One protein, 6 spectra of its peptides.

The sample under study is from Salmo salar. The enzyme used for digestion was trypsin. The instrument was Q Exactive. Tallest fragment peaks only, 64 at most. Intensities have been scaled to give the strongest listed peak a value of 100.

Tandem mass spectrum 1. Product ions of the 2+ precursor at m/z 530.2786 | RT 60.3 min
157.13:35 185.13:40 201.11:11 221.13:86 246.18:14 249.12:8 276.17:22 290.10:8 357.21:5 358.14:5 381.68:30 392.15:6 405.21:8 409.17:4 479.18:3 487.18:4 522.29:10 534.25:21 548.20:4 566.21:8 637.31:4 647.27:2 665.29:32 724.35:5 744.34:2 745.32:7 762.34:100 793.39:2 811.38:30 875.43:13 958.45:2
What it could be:
1) ALLPMEETR (prob. 0.99)
Peaks accounted for: 157.13 -> a_2 | 185.13 -> b_2 | 276.17 -> y_2 | 358.14 -> int PME | 381.68 -> y_6++ | 405.21 -> y_3 | 487.18 -> int PMEE | 534.25 -> y_4 | 665.29 -> y_5 | 744.34 -> y_6-H2O | 745.32 -> y_6-NH3 | 762.34 -> y_6 | 875.43 -> y_7

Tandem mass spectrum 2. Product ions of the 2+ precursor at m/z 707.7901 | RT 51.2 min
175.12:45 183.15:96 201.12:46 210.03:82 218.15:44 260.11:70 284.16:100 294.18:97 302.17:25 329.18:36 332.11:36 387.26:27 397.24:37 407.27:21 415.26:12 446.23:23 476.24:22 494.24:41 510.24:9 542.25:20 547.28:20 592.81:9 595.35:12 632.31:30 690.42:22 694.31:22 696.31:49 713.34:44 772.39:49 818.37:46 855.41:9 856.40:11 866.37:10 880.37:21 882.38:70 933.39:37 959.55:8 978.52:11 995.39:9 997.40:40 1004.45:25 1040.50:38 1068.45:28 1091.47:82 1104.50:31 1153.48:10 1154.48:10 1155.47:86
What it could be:
1) VC[+57.0215]SADGEWSTM[+15.9949]R (prob. 0.90)
2) VC[+57.0215]SADGEW[+15.9949]STMR (prob. 0.05)
The doubt is over which residue is modified.
Peaks accounted for for the leading candidate: 175.12 -> y_1 | 260.11 -> b_2 | 446.23 -> y_4-CH4SO | 510.24 -> y_4 | 632.31 -> y_5-CH4SO | 696.31 -> y_5 | 818.37 -> y_7-CH4SO | 882.38 -> y_7 | 997.40 -> y_8 | 1068.45 -> y_9 | 1091.47 -> y_10-CH4SO | 1155.47 -> y_10

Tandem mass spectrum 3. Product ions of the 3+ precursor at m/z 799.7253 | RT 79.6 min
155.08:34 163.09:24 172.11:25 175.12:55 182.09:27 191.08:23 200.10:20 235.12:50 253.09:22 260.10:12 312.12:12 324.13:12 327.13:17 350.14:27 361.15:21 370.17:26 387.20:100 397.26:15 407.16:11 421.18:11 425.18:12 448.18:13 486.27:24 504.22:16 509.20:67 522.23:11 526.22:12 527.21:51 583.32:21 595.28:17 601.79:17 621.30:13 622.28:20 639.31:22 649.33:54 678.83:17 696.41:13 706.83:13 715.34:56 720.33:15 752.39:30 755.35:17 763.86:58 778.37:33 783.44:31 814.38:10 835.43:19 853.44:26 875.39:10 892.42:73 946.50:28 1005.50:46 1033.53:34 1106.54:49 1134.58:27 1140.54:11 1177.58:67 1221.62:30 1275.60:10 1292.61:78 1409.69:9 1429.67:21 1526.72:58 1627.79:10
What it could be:
1) QAENTLLTPHDATLNEYVPDR (prob. 0.99)
Peaks accounted for: 172.11 -> a_2 | 175.12 -> y_1 | 182.09 -> b_2-H2O | 200.10 -> b_2 | 235.12 -> int PH | 253.09 -> int HD | 312.12 -> b_3-NH3 | 324.13 -> int HDA | 350.14 -> int PHD | 370.17 -> y_3-NH3 | 387.20 -> y_3 | 421.18 -> int PHDA | 425.18 -> b_4-H2O | 486.27 -> y_4 | 522.23 -> int PHDAT | 526.22 -> b_5-H2O | 527.21 -> b_5-NH3 | 601.79 -> b_11-H2O++ | 639.31 -> b_6-H2O | 649.33 -> y_5 | 706.83 -> y_12-NH3++ | 715.34 -> y_12++ | 752.39 -> b_7-H2O | 755.35 -> y_13-NH3++ | 763.86 -> y_13++ | 778.37 -> y_6 | 814.38 -> y_14++ | 853.44 -> b_8-H2O | 875.39 -> y_7-NH3 | 892.42 -> y_7 | 1005.50 -> y_8 | 1106.54 -> y_9 | 1177.58 -> y_10 | 1292.61 -> y_11 | 1429.67 -> y_12 | 1526.72 -> y_13

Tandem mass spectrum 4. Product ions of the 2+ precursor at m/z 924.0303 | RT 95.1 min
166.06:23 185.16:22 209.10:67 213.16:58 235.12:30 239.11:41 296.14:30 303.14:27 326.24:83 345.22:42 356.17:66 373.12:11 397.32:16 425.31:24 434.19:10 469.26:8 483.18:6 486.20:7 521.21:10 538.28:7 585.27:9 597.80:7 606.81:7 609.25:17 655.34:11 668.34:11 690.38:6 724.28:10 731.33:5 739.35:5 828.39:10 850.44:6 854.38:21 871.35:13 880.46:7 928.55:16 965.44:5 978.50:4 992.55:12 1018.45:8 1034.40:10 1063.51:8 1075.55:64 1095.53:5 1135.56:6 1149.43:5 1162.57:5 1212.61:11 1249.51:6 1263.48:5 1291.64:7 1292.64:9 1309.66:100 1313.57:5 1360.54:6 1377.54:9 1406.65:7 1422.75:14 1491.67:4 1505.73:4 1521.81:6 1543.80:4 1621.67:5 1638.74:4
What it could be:
1) VLLVIPHPQYNIDGLR (prob. 0.99)
Peaks accounted for: 185.16 -> a_2 | 213.16 -> b_2 | 235.12 -> int PH | 326.24 -> b_3 | 345.22 -> y_3 | 397.32 -> a_4 | 425.31 -> b_4 | 538.28 -> y_9++ | 597.80 -> y_10-H2O++ | 606.81 -> y_10++ | 655.34 -> y_11++ | 731.33 -> int PQYNID | 850.44 -> y_7 | 978.50 -> y_8 | 1075.55 -> y_9 | 1212.61 -> y_10 | 1292.64 -> y_11-NH3 | 1309.66 -> y_11 | 1422.75 -> y_12 | 1521.81 -> y_13

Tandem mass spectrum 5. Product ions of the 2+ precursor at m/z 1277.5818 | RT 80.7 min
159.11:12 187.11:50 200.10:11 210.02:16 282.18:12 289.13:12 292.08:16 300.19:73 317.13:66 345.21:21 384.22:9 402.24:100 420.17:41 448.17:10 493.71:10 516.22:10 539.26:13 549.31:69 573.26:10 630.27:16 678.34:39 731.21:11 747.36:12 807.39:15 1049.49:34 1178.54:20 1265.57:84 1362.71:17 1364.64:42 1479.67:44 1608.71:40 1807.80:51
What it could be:
1) SVIMC[+57.0215]GVAQEDVSENQEEFGPTK (prob. 0.99)
Peaks accounted for: 159.11 -> a_2 | 187.11 -> b_2 | 200.10 -> int AQ | 282.18 -> b_3-H2O | 292.08 -> int MC[+57.0215] | 300.19 -> b_3 | 317.13 -> int C[+57.0215]GV | 345.21 -> y_3 | 402.24 -> y_4 | 448.17 -> int MC[+57.0215]GV | 549.31 -> y_5 | 573.26 -> b_5-H2O | 678.34 -> y_6 | 747.36 -> b_7 | 807.39 -> y_7 | 1049.49 -> y_9 | 1178.54 -> y_10 | 1265.57 -> y_11 | 1364.64 -> y_12 | 1479.67 -> y_13 | 1608.71 -> y_14 | 1807.80 -> y_16

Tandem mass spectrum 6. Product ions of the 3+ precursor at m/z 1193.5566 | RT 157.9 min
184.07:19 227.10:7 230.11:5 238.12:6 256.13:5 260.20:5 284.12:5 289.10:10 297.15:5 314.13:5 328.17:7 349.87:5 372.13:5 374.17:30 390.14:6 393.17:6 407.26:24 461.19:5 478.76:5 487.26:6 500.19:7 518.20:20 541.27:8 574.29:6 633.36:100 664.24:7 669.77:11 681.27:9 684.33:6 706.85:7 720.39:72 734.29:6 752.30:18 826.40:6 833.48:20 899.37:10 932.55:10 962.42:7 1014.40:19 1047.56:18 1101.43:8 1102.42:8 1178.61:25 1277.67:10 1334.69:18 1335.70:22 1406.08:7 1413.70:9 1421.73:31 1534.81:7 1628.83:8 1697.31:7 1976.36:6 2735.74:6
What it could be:
1) C[+57.0215]QTQYAFDSPSAVADAMGGSLSGVMDVLSPEFIK (prob. 0.99)
Peaks accounted for: 227.10 -> int PE | 230.11 -> int QT | 238.12 -> int PSA-H2O | 256.13 -> int PSA | 260.20 -> y_2 | 289.10 -> b_2 | 314.13 -> int SPE | 372.13 -> b_3-H2O | 374.17 -> int PEF | 390.14 -> b_3 | 393.17 -> int TQY | 407.26 -> y_3 | 487.26 -> int PEFI | 500.19 -> b_4-H2O | 518.20 -> b_4 | 633.36 -> y_5 | 664.24 -> b_5-NH3 | 681.27 -> b_5 | 720.39 -> y_6 | 734.29 -> b_6-H2O | 752.30 -> b_6 | 833.48 -> y_7 | 899.37 -> b_7 | 932.55 -> y_8 | 1014.40 -> b_8 | 1047.56 -> y_9 | 1101.43 -> b_9 | 1178.61 -> y_10 | 1277.67 -> y_11 | 1334.69 -> y_12 | 1335.70 -> y_12 isotope | 1421.73 -> y_13 | 1534.81 -> y_14

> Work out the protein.
C3/C5 convertase (si:ch1073-280e3.1, A0A1S3NRD5).

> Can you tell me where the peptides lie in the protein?
VCSADGEWSTMR (99-110), CQTQYAFDSPSAVADAMGGSLSGVMDVLSPEFIK (242-275), SVIMCGVAQEDVSENQEEFGPTK (502-524), VLLVIPHPQYNIDGLR (590-605), ALLPMEETR (660-668), QAENTLLTPHDATLNEYVPDR (700-720).

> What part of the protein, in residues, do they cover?
The sequence coverage is 115 of 808 residues, equal to 14%.